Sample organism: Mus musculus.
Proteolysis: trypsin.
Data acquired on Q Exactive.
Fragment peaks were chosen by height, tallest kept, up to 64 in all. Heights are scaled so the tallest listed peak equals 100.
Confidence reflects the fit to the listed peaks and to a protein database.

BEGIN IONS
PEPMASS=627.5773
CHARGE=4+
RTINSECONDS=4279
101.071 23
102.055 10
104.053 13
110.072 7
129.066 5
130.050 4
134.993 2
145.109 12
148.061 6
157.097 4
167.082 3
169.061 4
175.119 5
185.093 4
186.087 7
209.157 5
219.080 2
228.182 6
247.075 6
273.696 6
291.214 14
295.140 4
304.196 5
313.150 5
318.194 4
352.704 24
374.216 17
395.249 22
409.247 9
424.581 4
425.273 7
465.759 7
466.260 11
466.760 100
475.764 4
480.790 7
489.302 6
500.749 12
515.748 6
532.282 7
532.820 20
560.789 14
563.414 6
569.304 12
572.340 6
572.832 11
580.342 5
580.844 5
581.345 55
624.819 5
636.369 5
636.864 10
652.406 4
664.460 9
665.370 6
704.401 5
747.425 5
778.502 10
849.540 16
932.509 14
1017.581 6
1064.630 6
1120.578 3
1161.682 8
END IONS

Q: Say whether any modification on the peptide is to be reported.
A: Yes. To report: an iTRAQ 4-plex tag on the N-terminus, an iTRAQ 4-plex tag on K1, phosphorylation on S4, an iTRAQ 4-plex tag on K16 and an iTRAQ 4-plex tag on K17.

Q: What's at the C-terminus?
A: K (lysine).

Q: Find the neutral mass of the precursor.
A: 2506.280 Da, where the mass equals 4 times (m/z − 1.00728).

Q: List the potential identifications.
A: (+144.10)-K(+144.10)SMS(+79.97)LDMGQPSQANTK(+144.10)K(+144.10)
Certainty: 0.95
Other contenders: (+144.10)-K(+144.10)S(+79.97)MSLDMGQPSQANTK(+144.10)K(+144.10) (confidence 0.05)
The fragments leave the site open.

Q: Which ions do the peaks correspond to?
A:
immonium Q: 101.071
immonium M: 104.053
tag ion: 145.109
int PS-CO: 157.097
int PS-H2O: 167.082
int PS: 185.093
int GQ: 186.087
b1^2+: 209.157
int SM: 219.080
int DM: 247.075
y2-NH3^2+: 273.696
y1: 291.214
int QPS-H2O: 295.140
int QPS: 313.150
b3^2+: 318.194
b4-H3PO4^2+: 352.704
b5-H3PO4^2+: 409.247
y5^2+: 425.273
b6-H3PO4^2+: 466.760
y6-NH3^2+: 480.790
y6^2+: 489.302
b6^2+: 515.748
b7-H3PO4^2+: 532.282
y7^2+: 532.820
b8-H3PO4^2+: 560.789
y2: 563.414
y13^3+: 569.304
y8-H2O^2+: 572.340
y8-NH3^2+: 572.832
y8^2+: 581.345
b9-H3PO4^2+: 624.819
y9-H2O^2+: 636.369
y9-NH3^2+: 636.864
y3: 664.460
y10-NH3^2+: 665.370
b4-H3PO4: 704.401
y4: 778.502
y5: 849.540
b6-H3PO4: 932.509
y7: 1064.630
b8-H3PO4: 1120.578
y8: 1161.682

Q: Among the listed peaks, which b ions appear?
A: b1, b3 and b6.